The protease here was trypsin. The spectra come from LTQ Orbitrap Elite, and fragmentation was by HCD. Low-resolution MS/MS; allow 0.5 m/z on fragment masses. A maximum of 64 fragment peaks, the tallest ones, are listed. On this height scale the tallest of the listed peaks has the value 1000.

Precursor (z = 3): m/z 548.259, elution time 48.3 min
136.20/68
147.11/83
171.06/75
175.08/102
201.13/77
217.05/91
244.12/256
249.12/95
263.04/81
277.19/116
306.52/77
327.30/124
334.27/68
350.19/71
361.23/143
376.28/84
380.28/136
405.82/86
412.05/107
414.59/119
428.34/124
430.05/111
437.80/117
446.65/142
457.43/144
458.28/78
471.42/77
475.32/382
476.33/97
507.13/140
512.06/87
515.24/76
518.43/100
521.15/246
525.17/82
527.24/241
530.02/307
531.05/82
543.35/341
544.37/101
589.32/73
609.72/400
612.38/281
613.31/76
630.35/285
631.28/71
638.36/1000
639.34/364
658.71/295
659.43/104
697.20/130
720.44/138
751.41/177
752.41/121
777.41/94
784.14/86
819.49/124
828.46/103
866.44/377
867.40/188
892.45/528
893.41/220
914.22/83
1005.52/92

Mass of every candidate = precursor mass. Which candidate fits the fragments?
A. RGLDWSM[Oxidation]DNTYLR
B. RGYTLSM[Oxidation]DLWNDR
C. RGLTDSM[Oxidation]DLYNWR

C.

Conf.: 0.99
Assigned peaks: 175.08 is y1, 361.23 is y2, 475.32 is y3, 638.36 is y4, 751.41 is y5, 376.28 is y5²⁺, 866.44 is y6, 507.13 is y7²⁺, 658.71 is y10²⁺, 327.30 is b3, 428.34 is b4, 543.35 is b5, 630.35 is b6, 777.41 is b7, 892.45 is b8, 446.65 is b8²⁺, 1005.52 is b9, 612.38 is b6-H2O, 380.28 is b7-H2O²⁺, 437.80 is b8-H2O²⁺, 515.24 is a5, 136.20 is immonium Y, 476.33 is y3 isotope, 544.37 is b5 isotope, 631.28 is b6 isotope, 639.34 is y4 isotope, 867.40 is y6 isotope, 893.41 is b8 isotope